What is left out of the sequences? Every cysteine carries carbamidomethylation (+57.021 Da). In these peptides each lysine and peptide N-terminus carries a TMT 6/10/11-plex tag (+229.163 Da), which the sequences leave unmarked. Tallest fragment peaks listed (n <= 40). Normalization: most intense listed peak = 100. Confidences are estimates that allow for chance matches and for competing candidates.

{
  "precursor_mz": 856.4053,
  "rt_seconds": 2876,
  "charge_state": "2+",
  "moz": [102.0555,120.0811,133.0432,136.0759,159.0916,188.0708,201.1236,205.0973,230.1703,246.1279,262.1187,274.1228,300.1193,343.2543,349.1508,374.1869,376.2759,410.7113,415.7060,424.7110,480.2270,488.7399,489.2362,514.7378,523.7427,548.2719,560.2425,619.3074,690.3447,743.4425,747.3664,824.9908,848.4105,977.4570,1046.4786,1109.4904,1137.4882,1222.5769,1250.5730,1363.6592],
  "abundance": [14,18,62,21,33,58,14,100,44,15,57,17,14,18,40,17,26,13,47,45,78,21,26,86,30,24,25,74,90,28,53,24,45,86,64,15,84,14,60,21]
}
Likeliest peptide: SCAAAGTECLISGW
Chance of being right: 99%
PTMs: only the fixed ones
Molecular formula: C69[13C]4H115N18[15N]O24S2
Precursor mass error: +3.0 ppm
Matched intensity: 59%
Bonds covered: 11 of 13
Species: Sus scrofa
Neutral mass: 1710.796 Da
Specificity: one end was not made by the enzyme
Assignments:
- 102.0555: Imm-E
- 133.0432: Imm-C(cam)
- 159.0916: Imm-W
- 201.1236: internal IS
- 205.0973: y1
- 230.1703: intact tag
- 246.1279: internal CL-CO
- 262.1187: y2
- 274.1228: internal CL
- 349.1508: y3
- 548.2719: b3
- 619.3074: b4
- 690.3447: b5
- 747.3664: b6
- 848.4105: b7
- 977.4570: b8
- 1109.4904: a9
- 1137.4882: b9
- 1222.5769: a10
- 1250.5730: b10
- 1363.6592: b11

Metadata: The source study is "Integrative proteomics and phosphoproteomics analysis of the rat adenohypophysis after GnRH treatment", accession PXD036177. In terms of species, the sample is from Rattus norvegicus. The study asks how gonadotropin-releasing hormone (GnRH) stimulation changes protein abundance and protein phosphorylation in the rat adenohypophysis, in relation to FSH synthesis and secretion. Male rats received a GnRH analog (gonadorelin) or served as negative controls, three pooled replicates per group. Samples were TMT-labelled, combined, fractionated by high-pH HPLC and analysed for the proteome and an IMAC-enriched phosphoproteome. Recorded for this sample: material: adenohypophysis; multiplexed conditions: negative control and GnRH (gonadorelin) treated. Proteins were proteolysed with trypsin. Instrument: Q Exactive HF; fragmentation: HCD.